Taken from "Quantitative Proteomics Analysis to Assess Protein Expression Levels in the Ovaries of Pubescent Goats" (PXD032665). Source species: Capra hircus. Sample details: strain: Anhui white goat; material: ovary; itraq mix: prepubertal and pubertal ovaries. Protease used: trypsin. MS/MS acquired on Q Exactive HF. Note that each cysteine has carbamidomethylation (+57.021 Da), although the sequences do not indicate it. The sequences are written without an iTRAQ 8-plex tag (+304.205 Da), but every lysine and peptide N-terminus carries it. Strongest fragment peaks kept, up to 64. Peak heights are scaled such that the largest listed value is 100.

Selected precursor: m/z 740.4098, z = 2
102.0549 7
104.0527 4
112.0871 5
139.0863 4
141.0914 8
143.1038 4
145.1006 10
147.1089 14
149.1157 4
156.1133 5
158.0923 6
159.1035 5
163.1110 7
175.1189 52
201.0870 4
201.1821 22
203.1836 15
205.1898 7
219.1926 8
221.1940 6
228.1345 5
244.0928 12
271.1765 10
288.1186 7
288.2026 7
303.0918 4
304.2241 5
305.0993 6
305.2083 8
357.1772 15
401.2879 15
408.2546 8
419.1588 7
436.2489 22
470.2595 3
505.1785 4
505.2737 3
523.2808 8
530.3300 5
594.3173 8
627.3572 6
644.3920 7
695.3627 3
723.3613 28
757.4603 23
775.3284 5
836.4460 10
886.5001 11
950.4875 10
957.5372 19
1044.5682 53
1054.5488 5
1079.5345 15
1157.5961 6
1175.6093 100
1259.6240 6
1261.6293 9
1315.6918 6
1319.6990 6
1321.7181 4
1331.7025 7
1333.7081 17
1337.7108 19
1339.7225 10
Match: MSAEINEIIR [0.99]
Molecular formula: C56[13C]7H110N17[15N]O20S
Error: -1.3 ppm
Backbone bonds with an ion: 9 of 9
Order not shown by the fragments: none
Assignments:
102.0549 7 immonium E
104.0527 4 immonium M
112.0871 5 immonium R-NH3
139.0863 4 ?
141.0914 8 ?
143.1038 4 ?
145.1006 10 ?
147.1089 14 ?
149.1157 4 ?
156.1133 5 ?
158.0923 6 y1-NH3
159.1035 5 ?
163.1110 7 ?
175.1189 52 y1
201.0870 4 int(AE)
201.1821 22 ?
203.1836 15 ?
205.1898 7 ?
219.1926 8 ?
221.1940 6 ?
228.1345 5 int(IN)
244.0928 12 int(NE)
271.1765 10 y2-NH3
288.1186 7 int(SAE)
288.2026 7 y2
303.0918 4 ?
304.2241 5 ?
305.0993 6 ?
305.2083 8 ?
357.1772 15 int(EIN)
401.2879 15 y3
408.2546 8 a1
419.1588 7 ?
436.2489 22 b1
470.2595 3 y8-H2O++
505.1785 4 ?
505.2737 3 b2-H2O
523.2808 8 b2
530.3300 5 y4
594.3173 8 b3
627.3572 6 ?
644.3920 7 ?
695.3627 3 ?
723.3613 28 b4
757.4603 23 y6
775.3284 5 ?
836.4460 10 b5
886.5001 11 y7
950.4875 10 b6
957.5372 19 y8
1044.5682 53 y9
1054.5488 5 ?
1079.5345 15 b7
1157.5961 6 ?
1175.6093 100 ?
1259.6240 6 ?
1261.6293 9 ?
1315.6918 6 ?
1319.6990 6 ?
1321.7181 4 ?
1331.7025 7 ?
1333.7081 17 ?
1337.7108 19 ?
1339.7225 10 ?